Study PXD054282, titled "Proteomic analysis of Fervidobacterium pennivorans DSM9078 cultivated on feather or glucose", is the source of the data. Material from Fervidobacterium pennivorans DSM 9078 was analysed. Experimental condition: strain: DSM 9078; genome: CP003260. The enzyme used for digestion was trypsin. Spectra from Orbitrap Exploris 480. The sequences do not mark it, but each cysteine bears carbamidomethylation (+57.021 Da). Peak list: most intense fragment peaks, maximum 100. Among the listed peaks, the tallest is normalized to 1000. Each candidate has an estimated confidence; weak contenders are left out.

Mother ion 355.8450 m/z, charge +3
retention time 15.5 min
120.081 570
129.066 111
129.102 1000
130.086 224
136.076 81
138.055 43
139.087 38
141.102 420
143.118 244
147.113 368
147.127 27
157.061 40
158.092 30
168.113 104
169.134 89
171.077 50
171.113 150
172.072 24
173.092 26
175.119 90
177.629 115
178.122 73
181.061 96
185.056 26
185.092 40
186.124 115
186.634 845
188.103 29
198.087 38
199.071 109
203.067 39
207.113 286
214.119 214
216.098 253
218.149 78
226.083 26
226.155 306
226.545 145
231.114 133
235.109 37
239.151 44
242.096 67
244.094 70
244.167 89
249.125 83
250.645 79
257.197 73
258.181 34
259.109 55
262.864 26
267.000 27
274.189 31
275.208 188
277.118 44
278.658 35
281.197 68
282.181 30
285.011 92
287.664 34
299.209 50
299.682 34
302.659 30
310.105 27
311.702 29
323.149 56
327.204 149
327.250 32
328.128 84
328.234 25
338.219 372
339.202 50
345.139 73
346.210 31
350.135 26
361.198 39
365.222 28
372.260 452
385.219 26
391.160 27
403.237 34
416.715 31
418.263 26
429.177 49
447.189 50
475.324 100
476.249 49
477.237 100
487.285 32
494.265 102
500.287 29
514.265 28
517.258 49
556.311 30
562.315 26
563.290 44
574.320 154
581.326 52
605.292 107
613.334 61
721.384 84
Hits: {"TNEFSDPKK": 0.99}
Chemical formula: C46H72N12O17
Monoisotopic mass: 1064.5138 Da
Error: -0.6 ppm
Source protein: ABC-type transport system, periplasmic component/surface lipoprotein (Ferpe_0004, H9U9H4)
Protein positions: 190-198
Cleavage: one end was not made by the enzyme
Stretches of unproven order: T1-N2
Peak annotations: 147.113 (y1+); 275.208 (y2+); 372.260 (y3+); 186.634 (y3++); 487.285 (y4+); 574.320 (y5+); 287.664 (y5++); 721.384 (y6+); 361.198 (y6++); 216.098 (b2+); 345.139 (b3+); 129.102 (y1-H2O+); 130.086 (y1-NH3+); 257.197 (y2-H2O+); 258.181 (y2-NH3+); 178.122 (y3-NH3++); 556.311 (y5-H2O+); 278.658 (y5-H2O++); 416.715 (y7-H2O++); 198.087 (b2-H2O+); 199.071 (b2-NH3+); 188.103 (a2+); 350.135 (internal FSD); 391.160 (internal NEF); 447.189 (internal FSDP); 120.081 (imm F)